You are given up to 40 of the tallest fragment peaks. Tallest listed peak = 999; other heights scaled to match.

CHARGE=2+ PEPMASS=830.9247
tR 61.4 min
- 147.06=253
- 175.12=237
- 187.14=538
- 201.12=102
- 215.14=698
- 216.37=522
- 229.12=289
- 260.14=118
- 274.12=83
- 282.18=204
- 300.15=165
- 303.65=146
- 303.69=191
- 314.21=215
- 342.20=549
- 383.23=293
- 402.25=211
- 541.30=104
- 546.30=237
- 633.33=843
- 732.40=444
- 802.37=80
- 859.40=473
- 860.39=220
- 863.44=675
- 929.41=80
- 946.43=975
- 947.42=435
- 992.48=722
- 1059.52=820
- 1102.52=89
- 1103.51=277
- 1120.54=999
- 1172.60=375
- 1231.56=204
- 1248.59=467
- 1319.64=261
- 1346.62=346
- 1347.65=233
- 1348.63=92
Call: LDLAQQEMVSGNSIR
Confidence in the match: 90%
Mods: none; Matched intensity: 48%; Backbone bonds with an ion: 10 of 14
Marked peaks:
y10: 1120.54
y6: 633.33
y9: 992.48
y8: 863.44
b3: 342.20
y11: 1248.59
y7: 732.40
b2: 229.12
y10-17: 1103.51
y12: 1319.64
y5: 546.30
y1: 175.12
a3: 314.21
y11-17: 1231.56
internal DLA: 300.15
b5: 541.30
a2: 201.12
y10-18: 1102.52

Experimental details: The sample under study is from Streptococcus mutans serotype C. Sample details: material: cytoplasmic membrane; medium: Terleckyj defined medium; genotype: wild type. Proteins were proteolysed with trypsin. Instrument: Q Exactive HF.